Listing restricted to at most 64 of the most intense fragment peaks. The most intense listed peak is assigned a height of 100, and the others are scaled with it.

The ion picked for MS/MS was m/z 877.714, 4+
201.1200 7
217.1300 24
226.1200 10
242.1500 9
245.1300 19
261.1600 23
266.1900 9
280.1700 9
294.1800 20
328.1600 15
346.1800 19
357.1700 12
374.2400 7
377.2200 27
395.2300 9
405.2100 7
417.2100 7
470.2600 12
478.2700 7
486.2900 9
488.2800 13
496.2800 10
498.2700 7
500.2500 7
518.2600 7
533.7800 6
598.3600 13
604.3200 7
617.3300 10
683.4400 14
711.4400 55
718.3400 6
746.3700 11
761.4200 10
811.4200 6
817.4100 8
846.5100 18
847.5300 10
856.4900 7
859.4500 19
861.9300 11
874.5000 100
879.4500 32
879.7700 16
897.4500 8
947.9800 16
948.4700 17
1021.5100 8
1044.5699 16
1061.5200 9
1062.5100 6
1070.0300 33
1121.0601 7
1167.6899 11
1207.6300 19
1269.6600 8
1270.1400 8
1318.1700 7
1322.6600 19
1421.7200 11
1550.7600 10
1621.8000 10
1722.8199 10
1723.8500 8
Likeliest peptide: KIDIAGIYPPVTTPFTATAEVDYGKLEENLNK, secure, 99%
Molecular formula: C160H251N37O51 | Matched intensity: 61% | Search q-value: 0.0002 | From protein: 4-hydroxy-2-oxoglutarate aldolase, mitochondrial (Hoga1, A6JHA2) | Location: 26-57 | Protein's organism: Rattus norvegicus | Measured neutral mass: 3506.827 Da
Matched peaks:
* 242.1500 = internal-IAG
* 245.1300 = internal-PF
* 261.1600 = y2
* 294.1800 = internal-PPV
* 374.2400 = y3
* 395.2300 = internal-PPVT
* 486.2900 = b9^2
* 488.2800 = y4
* 496.2800 = internal-PPVTT
* 518.2600 = internal-PFTAT
* 598.3600 = b6
* 604.3200 = y10^2
* 617.3300 = y5
* 711.4400 = b7
* 746.3700 = y6
* 811.4200 = y14^2
* 846.5100 = a8
* 856.4900 = b8-18
* 859.4500 = y7
* 861.9300 = y15^2
* 874.5000 = b8
* 897.4500 = y16^2
* 947.9800 = y17^2
* 1021.5100 = y18^2
* 1044.5699 = y9
* 1061.5200 = y19-17^2
* 1070.0300 = y19^2
* 1167.6899 = b11
* 1207.6300 = y10
* 1322.6600 = y11
* 1421.7200 = y12
* 1550.7600 = y13
* 1621.8000 = y14

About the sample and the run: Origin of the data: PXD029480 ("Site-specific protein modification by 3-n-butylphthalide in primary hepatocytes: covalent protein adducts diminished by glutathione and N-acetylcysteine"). This sample is of Rattus norvegicus origin. Digestion: trypsin. MS/MS acquired on Q Exactive HF-X.